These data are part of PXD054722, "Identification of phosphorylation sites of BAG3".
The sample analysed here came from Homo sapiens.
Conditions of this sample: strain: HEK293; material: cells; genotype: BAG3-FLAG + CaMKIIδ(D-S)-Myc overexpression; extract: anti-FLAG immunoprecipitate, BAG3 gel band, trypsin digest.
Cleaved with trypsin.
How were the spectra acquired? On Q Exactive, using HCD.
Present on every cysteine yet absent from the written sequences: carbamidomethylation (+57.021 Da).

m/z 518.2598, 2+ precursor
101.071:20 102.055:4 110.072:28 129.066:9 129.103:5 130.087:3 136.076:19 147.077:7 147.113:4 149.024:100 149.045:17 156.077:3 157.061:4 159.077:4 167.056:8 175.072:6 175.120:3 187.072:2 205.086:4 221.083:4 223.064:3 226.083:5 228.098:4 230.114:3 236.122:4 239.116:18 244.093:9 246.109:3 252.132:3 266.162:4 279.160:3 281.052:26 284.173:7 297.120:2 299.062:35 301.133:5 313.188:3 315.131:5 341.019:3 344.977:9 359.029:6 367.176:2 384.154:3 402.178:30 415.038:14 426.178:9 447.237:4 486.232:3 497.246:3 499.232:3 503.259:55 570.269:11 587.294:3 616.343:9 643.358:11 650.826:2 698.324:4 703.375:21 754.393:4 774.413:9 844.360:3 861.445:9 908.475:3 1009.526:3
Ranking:
1) SSSASLPSSGR 99%
PTMs: none | Monoisotopic mass: 1034.4993 Da | Precursor error: +5.6 ppm | Explained intensity: 24% | Protein's organism: Homo sapiens | Cleavage: one end was not made by the enzyme | Residues the ladder does not order: P7-G10
Assignments: {"147.077": "a2+", "157.061": "b2-H2O+", "175.072": "b2+", "175.120": "y1+", "228.098": "internal SSA-H2O", "244.093": "b3-H2O+", "246.109": "internal SSA", "252.132": "y5++", "315.131": "b4-H2O+", "486.232": "y5-NH3+", "503.259": "y5+", "616.343": "y6+", "703.375": "y7+", "774.413": "y8+", "861.445": "y9+"}